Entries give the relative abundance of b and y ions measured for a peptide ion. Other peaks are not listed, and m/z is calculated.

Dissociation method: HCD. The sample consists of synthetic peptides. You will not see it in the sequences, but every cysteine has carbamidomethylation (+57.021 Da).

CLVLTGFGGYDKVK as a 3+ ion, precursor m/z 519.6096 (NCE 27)
[
147.113, 99 "y1"
246.181, 19 "y2"
274.122, 423 "b2"
326.687, 25 "y5++"
355.198, 66 "y6++"
373.190, 241 "b3"
374.276, 63 "y3"
383.708, 303 "y7++"
457.243, 106 "y8++"
485.753, 204 "y9++"
489.303, 87 "y4"
536.277, 463 "y10++"
587.322, 47 "b5"
592.819, 565 "y11++"
642.353, 999 "y12++"
644.344, 271 "b6"
652.366, 97 "y5"
698.895, 197 "y13++"
709.388, 169 "y6"
766.409, 532 "y7"
913.478, 72 "y8"
970.499, 155 "y9"
1071.547, 140 "y10"
]

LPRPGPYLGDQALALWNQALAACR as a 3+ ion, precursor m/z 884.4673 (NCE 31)
[
175.119, 197 "y1"
211.144, 81 "b2"
335.150, 164 "y2"
367.245, 91 "b3"
406.187, 232 "y3"
477.224, 551 "y4"
545.267, 80 "y9++"
590.308, 386 "y5"
597.817, 298 "b11++"
633.336, 768 "b12++"
661.345, 484 "y6"
689.878, 355 "b13++"
725.396, 589 "b14++"
781.436, 156 "b7"
781.938, 180 "b15++"
789.404, 271 "y7"
874.978, 160 "b16++"
894.520, 92 "b8"
903.447, 811 "y8"
1089.526, 999 "y9"
1202.610, 410 "y10"
1265.664, 175 "b12"
1273.647, 502 "y11"
1386.731, 105 "y12"
1449.785, 178 "b14"
1562.869, 160 "b15"
]

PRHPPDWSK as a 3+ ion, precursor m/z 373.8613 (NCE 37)
[
147.113, 163 "y1"
196.114, 59 "b3++"
234.145, 200 "y2"
244.640, 61 "b4++"
254.161, 999 "b2"
316.656, 45 "y5++"
350.680, 210 "b6++"
365.182, 40 "y6++"
391.220, 504 "b3"
420.224, 173 "y3"
535.251, 97 "y4"
632.304, 219 "y5"
700.353, 136 "b6"
729.357, 38 "y6"
]

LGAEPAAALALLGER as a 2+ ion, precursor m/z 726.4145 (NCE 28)
[
171.113, 102 "b2"
175.119, 35 "y1"
242.150, 264 "b3"
361.183, 98 "y3"
371.193, 383 "b4"
468.245, 30 "b5"
474.267, 67 "y4"
539.282, 41 "b6"
541.322, 457 "y11++"
587.351, 78 "y5"
605.843, 42 "y12++"
610.320, 95 "b7"
658.388, 119 "y6"
681.357, 73 "b8"
771.472, 150 "y7"
794.441, 30 "b9"
842.509, 196 "y8"
865.478, 46 "b10"
913.547, 153 "y9"
984.584, 92 "y10"
1081.636, 999 "y11"
]

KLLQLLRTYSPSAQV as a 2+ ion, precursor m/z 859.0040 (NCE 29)
[
118.086, 37 "y1"
242.186, 135 "b2"
246.145, 249 "y2"
317.182, 77 "y3"
355.270, 142 "b3"
404.214, 29 "y4"
483.329, 43 "b4"
501.267, 756 "y5"
588.299, 247 "y6"
596.413, 84 "b5"
608.874, 170 "b10++"
657.401, 153 "b11++"
700.917, 320 "b12++"
709.497, 115 "b6"
736.435, 527 "b13++"
800.464, 999 "b14++"
852.410, 37 "y8"
865.598, 144 "b7"
966.646, 86 "b8"
1008.511, 225 "y9"
1121.595, 233 "y10"
1129.709, 303 "b9"
1216.741, 618 "b10"
1234.679, 155 "y11"
1362.738, 142 "y12"
1400.826, 79 "b12"
1471.863, 170 "b13"
1475.822, 98 "y13"
1588.906, 41 "y14"
]

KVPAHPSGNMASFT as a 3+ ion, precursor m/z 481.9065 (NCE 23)
[
120.066, 999 "y1"
228.171, 132 "b2"
267.134, 211 "y2"
354.166, 46 "y3"
444.738, 69 "b9++"
510.258, 120 "b10++"
533.319, 61 "b5"
545.777, 258 "b11++"
589.293, 516 "b12++"
662.827, 209 "b13++"
]

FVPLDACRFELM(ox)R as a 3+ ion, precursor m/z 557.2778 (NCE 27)
[
175.119, 8 "y1"
247.144, 72 "b2"
435.238, 4 "y3"
514.244, 7 "y7++"
549.763, 45 "y8++"
607.276, 187 "y9++"
663.818, 126 "y10++"
712.345, 999 "y11++"
761.879, 9 "y12++"
]

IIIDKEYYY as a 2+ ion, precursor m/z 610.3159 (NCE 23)
[
182.081, 203 "y1"
227.175, 391 "b2"
340.259, 25 "b3"
345.145, 86 "y2"
438.247, 7 "b7++"
455.286, 12 "b4"
497.232, 37 "y7++"
508.208, 5 "y3"
553.774, 14 "y8++"
583.381, 8 "b5"
637.250, 4 "y4"
712.424, 25 "b6"
765.345, 33 "y5"
875.487, 151 "b7"
880.372, 172 "y6"
993.456, 999 "y7"
1038.551, 216 "b8"
1106.540, 88 "y8"
]

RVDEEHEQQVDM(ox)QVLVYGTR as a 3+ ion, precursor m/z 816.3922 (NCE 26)
[
175.119, 77 "y1"
333.188, 322 "y3"
371.204, 91 "b3"
448.199, 147 "b7++"
496.251, 472 "y4"
500.246, 74 "b4"
512.228, 436 "b8++"
576.257, 999 "b9++"
595.320, 280 "y5"
625.792, 474 "b10++"
683.305, 649 "b11++"
708.404, 582 "y6"
756.823, 150 "b12++"
766.348, 136 "b6"
820.852, 404 "b13++"
870.386, 823 "b14++"
926.928, 382 "b15++"
976.463, 346 "b16++"
1023.449, 88 "b8"
1082.566, 153 "y9"
1197.593, 461 "y10"
1296.662, 118 "y11"
]

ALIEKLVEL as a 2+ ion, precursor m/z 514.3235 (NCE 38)
[
132.102, 862 "y1"
185.128, 999 "b2"
261.145, 136 "y2"
298.213, 189 "b3"
360.213, 76 "y3"
427.255, 191 "b4"
473.297, 41 "y4"
601.392, 335 "y5"
668.434, 432 "b6"
730.435, 413 "y6"
767.503, 117 "b7"
843.519, 146 "y7"
]

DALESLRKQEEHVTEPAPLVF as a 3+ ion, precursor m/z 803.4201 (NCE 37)
[
166.086, 473 "y1"
187.071, 164 "b2"
265.155, 454 "y2"
300.155, 148 "b3"
429.198, 56 "b4"
475.292, 106 "y4"
516.230, 29 "b5"
650.331, 15 "b11++"
684.346, 14 "y12++"
718.860, 551 "b12++"
768.394, 627 "b13++"
785.415, 69 "b7"
812.422, 18 "y14++"
818.918, 256 "b14++"
873.472, 32 "y8"
883.439, 940 "b15++"
913.510, 36 "b8"
931.966, 227 "b16++"
967.484, 999 "b17++"
1016.011, 47 "b18++"
1041.569, 36 "b9"
1072.553, 80 "b19++"
1170.611, 49 "b10"
1299.654, 50 "b11"
]

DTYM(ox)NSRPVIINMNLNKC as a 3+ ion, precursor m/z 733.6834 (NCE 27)
[
179.048, 978 "y1"
217.082, 299 "b2"
307.143, 381 "y2"
380.145, 131 "b3"
421.186, 437 "y3"
442.682, 208 "b7++"
447.202, 72 "y7++"
491.208, 82 "b8++"
503.744, 135 "y8++"
527.181, 119 "b4"
534.270, 279 "y4"
540.743, 424 "b9++"
597.285, 504 "b10++"
648.313, 643 "y5"
653.827, 102 "b11++"
658.347, 92 "y11++"
710.848, 208 "b12++"
736.397, 70 "y12++"
779.354, 429 "y6"
779.913, 250 "y13++"
836.935, 609 "y14++"
884.357, 303 "b7"
889.932, 65 "b15++"
893.397, 999 "y7"
910.452, 701 "y15++"
991.984, 353 "y16++"
1006.481, 391 "y8"
1080.478, 414 "b9"
1119.565, 183 "y9"
1193.562, 650 "b10"
1306.646, 156 "b11"
1315.686, 100 "y11"
]

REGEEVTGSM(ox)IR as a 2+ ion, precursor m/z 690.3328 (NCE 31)
[
175.119, 999 "y1"
286.151, 305 "b2"
288.203, 241 "y2"
343.172, 70 "b3"
401.190, 82 "b7++"
472.215, 550 "b4"
473.217, 71 "b9++"
601.258, 508 "b5"
700.326, 444 "b6"
779.408, 316 "y7"
801.374, 275 "b7"
858.395, 239 "b8"
908.451, 286 "y8"
945.427, 350 "b9"
1092.463, 373 "b10"
1094.515, 202 "y10"
1205.547, 285 "b11"
1223.557, 360 "y11"
]

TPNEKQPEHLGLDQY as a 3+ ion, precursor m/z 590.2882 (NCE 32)
[
182.081, 999 "y1"
199.108, 181 "b2"
310.140, 75 "y2"
313.151, 31 "b3"
442.193, 121 "b4"
531.254, 124 "b9++"
570.288, 193 "b5"
587.796, 162 "b10++"
616.307, 325 "b11++"
664.336, 88 "y11++"
672.849, 200 "b12++"
698.347, 150 "b6"
708.356, 85 "y6"
730.362, 660 "b13++"
785.878, 78 "y13++"
794.392, 221 "b14++"
795.400, 60 "b7"
1061.501, 39 "b9"
]